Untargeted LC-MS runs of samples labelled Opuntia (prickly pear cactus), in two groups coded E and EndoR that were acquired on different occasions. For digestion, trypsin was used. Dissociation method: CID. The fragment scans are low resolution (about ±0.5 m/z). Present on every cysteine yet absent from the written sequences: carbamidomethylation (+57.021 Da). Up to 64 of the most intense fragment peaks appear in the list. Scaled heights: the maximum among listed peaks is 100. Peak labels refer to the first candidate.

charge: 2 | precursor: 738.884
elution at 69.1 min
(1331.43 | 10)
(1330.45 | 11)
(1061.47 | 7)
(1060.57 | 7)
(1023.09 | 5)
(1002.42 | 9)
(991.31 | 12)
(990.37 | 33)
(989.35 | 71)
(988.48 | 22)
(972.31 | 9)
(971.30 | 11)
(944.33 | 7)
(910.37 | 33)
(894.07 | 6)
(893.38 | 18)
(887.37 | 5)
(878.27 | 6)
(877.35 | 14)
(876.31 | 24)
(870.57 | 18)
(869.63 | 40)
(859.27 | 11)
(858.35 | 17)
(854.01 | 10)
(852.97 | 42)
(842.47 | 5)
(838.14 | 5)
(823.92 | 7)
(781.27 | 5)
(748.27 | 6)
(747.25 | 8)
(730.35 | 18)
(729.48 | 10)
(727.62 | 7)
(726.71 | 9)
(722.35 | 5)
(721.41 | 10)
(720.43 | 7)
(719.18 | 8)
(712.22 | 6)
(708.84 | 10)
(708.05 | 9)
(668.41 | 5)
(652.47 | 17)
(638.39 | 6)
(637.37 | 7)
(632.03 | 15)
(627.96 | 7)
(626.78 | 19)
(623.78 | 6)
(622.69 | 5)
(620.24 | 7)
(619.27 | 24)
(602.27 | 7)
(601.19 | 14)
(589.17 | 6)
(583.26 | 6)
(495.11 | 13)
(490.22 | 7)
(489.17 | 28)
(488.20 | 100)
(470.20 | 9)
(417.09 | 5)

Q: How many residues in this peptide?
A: 13 amino acid residues.

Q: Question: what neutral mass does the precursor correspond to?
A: The neutral mass is 1475.753 Da, from (m/z − 1.00728) × 2.

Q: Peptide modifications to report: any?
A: Nope.

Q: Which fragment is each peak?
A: 488.20 [y4 or b5]; 989.35 [y8 or b9]; 876.31 [y7]; 619.27 [y5]; 858.35 [b8]; 601.19 [b6 or y5-18]; 877.35 [y7 iso1]; 495.11 [y8(2+)]; 971.30 [b9-18]; 1330.45 [b12]; 1331.43 [b12 iso1]; 470.20 [y4-18 or b5-18]; 747.25 [y6]; 1060.57 [y9]; 620.24 [y5 iso1]; 712.22 [b7-18]; 583.26 [b6-18]; 417.09 [b4]

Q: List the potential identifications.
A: ITMAALEQMPLMK
Assignment confidence: confident